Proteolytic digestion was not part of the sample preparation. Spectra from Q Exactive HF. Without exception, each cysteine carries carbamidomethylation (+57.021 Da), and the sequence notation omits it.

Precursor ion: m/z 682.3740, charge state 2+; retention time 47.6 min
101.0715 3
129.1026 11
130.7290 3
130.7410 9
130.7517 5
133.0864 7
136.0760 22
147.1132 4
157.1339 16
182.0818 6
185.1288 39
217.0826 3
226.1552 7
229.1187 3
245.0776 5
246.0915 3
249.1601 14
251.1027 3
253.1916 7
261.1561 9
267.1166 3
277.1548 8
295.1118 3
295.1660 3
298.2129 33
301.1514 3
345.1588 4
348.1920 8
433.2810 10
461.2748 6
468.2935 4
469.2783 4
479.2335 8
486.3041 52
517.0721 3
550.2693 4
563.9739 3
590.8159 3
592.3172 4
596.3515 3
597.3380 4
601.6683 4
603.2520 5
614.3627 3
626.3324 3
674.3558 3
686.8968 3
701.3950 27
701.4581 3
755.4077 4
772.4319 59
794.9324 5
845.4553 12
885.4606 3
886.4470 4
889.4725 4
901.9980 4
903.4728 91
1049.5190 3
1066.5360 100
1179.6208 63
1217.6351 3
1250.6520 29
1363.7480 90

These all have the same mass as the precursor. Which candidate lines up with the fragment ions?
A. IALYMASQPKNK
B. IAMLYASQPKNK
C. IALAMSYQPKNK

Choice A (IALYMASQPKNK). Match counts for b and y ions: 15 for A, 11 for B and 10 for C.

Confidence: 0.99
Assignments:
  101.07 imm Q
  129.10 y1-H2O
  136.08 imm Y
  147.11 y1
  157.13 a2
  185.13 b2
  226.16 int(PK)
  249.16 int(LY-CO)
  261.16 y2
  267.12 int(YM-CO)
  277.15 int(LY)
  295.11 int(YM)
  298.21 b3
  348.19 int(ALY)
  433.28 a4
  461.27 b4
  468.29 y4-H2O
  469.28 y4-NH3
  479.23 int(ALYM)
  486.30 y4
  592.32 b5
  597.34 y5-NH3
  614.36 y5
  701.40 y6
  755.41 y7-NH3
  772.43 y7
  885.46 y8-H2O
  886.45 y8-NH3
  903.47 y8
  1049.52 y9-NH3
  1066.54 y9
  1179.62 y10
  1217.64 b11
  1250.65 y11
  1363.75 parent